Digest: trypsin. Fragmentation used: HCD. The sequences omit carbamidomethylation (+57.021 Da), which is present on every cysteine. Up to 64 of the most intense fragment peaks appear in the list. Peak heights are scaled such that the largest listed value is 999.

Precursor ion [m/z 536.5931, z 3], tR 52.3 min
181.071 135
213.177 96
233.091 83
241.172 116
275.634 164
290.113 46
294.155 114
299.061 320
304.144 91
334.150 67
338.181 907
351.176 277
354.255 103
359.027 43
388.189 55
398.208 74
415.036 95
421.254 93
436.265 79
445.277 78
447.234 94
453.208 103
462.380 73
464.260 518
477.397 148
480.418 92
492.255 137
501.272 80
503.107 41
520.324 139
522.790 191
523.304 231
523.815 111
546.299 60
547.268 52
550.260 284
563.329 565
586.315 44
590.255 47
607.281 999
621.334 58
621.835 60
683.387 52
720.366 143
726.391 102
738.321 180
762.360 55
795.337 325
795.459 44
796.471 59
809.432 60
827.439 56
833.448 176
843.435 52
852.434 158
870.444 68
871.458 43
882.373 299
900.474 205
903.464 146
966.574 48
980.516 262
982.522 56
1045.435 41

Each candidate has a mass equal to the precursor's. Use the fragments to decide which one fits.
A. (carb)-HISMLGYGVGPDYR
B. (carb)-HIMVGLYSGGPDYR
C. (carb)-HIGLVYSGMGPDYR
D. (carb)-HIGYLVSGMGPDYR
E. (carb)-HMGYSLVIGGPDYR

Pick C, (carb)-HIGLVYSGMGPDYR. Tally of matched b and y ions: 8 for A, 8 for B, 17 for C, 14 for D and 7 for E.

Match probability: 99%
Peak annotations:
338.181	y2
453.208	y3
550.260	y4
275.634	y4²⁺
607.281	y5
304.144	y5²⁺
738.321	y6
795.337	y7
882.373	y8
1045.435	y9
181.071	b1
294.155	b2
351.176	b3
464.260	b4
563.329	b5
726.391	b6
870.444	b8
590.255	y5-NH3
398.208	b7-H2O²⁺
852.434	b8-H2O
436.265	a4